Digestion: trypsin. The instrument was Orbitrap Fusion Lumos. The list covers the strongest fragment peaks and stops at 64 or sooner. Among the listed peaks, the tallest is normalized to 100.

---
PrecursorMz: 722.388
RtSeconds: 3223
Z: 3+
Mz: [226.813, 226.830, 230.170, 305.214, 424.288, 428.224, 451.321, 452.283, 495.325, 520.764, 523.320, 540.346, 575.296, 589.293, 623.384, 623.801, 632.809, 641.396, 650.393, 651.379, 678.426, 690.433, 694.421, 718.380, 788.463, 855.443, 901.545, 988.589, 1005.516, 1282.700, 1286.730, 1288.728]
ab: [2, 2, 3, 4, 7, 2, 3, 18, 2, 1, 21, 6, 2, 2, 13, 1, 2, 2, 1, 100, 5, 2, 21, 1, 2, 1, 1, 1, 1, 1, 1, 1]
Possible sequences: {"[TMTpro]-NNAGGHANHSLFW[Trp->Kynurenin]K[TMTpro]": "low"}
Peaks accounted for: 623.384: y2-H2O | 305.214: cleaved tag | 451.321: y1 | 788.463: y3 | 641.396: y2 | 428.224: b6++ | 632.809: b10++ | 589.293: b9++ | 520.764: b8++ | 718.380: b5 | 623.801: b10-H2O++ | 901.545: y4 | 988.589: y5 | 855.443: b6